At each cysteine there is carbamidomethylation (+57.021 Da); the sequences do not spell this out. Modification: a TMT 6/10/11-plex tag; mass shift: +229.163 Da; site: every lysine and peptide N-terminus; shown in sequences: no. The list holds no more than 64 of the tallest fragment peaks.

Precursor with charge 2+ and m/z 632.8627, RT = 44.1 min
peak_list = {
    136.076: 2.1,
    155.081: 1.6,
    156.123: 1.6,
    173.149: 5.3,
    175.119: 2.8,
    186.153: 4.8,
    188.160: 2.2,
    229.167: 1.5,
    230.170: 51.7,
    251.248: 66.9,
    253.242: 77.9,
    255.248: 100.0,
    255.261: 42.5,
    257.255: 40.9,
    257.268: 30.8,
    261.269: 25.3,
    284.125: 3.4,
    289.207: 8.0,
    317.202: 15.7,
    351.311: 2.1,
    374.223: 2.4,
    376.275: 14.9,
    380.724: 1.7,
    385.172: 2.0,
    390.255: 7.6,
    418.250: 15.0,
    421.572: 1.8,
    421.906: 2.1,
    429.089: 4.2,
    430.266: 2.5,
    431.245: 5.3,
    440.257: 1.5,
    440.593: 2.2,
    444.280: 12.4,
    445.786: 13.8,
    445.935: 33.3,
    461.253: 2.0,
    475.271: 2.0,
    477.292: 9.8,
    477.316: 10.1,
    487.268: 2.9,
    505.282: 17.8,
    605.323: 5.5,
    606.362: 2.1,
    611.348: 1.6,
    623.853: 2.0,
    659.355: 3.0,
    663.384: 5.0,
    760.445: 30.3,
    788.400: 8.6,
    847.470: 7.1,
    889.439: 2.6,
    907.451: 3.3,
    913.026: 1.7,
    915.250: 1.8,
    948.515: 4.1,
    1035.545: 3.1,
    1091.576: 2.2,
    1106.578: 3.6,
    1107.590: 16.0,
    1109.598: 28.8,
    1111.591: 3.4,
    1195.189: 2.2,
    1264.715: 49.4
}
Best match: STSPGETK
Chance of being right: 99%
Other candidates: none
PTMs: only the fixed ones | Chemical formula: C48[13C]8H95N11[15N]2O19 | Explained intensity: 33% | Bonds covered: 7 of 7 | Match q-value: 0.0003 | From protein: Armadillo repeat-containing protein 1 (A0A3Q2G0Y7) | Measured neutral mass: 1263.711 Da | Order taken from the database: none
Fragment ions:
230.170	intact tag
1264.715	parent+
760.445	y5+
505.282	b3+
317.202	b1+
418.250	b2+
376.275	y1+
477.316	y2+
477.292	a3+
788.400	b6+
289.207	a1+
390.255	a2+
847.470	y6+
663.384	y4+
948.515	y7+
284.125	int(PGE)
659.355	b5+
487.268	b3-H2O+
889.439	b7+
606.362	y3+
623.853	parent-H2O++
385.172	int(PGET)
380.724	y5++

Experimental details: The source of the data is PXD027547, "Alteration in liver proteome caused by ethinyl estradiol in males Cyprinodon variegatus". Sample: Cyprinodon variegatus. Experimental condition: run type: fraction series; material: liver; sex: male; TMT mix: 5 ethinyl estradiol 100 ng/L pools and 5 solvent control (DMSO) pools; time: 7 days exposure. The proteins had been digested by trypsin. Instrument for these spectra: LTQ Orbitrap Elite.